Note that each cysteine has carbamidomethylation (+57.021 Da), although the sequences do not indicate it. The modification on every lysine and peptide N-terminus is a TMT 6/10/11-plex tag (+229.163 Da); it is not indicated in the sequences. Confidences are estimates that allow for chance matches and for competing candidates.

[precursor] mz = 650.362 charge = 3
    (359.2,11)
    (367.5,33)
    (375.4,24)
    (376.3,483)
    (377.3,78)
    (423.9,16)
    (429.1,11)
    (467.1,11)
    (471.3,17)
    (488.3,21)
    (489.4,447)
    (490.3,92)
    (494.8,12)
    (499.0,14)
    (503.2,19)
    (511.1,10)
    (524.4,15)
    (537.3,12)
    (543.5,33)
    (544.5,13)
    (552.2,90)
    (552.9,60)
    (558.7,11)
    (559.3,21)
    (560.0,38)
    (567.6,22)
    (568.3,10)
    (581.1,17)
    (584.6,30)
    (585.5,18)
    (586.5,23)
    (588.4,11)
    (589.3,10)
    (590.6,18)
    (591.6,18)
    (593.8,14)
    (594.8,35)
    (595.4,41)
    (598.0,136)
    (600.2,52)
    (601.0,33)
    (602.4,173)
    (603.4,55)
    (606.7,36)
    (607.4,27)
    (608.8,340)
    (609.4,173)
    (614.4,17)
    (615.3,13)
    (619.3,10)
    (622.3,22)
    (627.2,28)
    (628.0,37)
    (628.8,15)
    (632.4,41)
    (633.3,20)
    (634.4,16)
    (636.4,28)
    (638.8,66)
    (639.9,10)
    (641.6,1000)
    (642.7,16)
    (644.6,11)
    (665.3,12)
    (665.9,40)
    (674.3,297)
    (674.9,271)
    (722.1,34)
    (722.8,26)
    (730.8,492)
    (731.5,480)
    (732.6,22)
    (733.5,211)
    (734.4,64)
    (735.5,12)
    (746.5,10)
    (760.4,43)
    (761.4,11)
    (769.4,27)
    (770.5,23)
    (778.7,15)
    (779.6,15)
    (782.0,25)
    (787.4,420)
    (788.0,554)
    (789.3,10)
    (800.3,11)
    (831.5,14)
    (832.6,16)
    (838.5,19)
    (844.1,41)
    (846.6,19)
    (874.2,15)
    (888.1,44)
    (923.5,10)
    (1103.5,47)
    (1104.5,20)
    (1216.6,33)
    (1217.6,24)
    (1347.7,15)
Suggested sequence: M[+15.9949]LQIDVDTANGGLK
Confidence: almost certain
Could also be: -
Chemical formula: C78[13C]8H147N19[15N]2O27S
Calculated monoisotopic mass: 1948.0705 Da
Bonds covered: 5 of 13
Source protein: Methanethiol oxidase (Selenbp1, Q8VIF7)
Organism: Rattus norvegicus
Observed mass: 1948.064 Da
Peptide ends: one end was not made by the enzyme
Peak identities:
y1 376.3
y2 489.4
y9^2 552.2
b4 731.5
b10^2 674.3
b12^2 or y12^2 730.8
b13^2 or y13^2 787.4
b4 M+1 732.6

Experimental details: Species sampled: Rattus norvegicus. The sample: strain: Han Wistar (RjHan:WI); time: 12 weeks on diet; diet: CDAA and CSAA animals mixed in one TMT plex. The digesting enzyme was trypsin. Instrument and fragmentation method: Orbitrap Fusion Lumos, CID. Fragment m/z values are accurate only to about 0.5.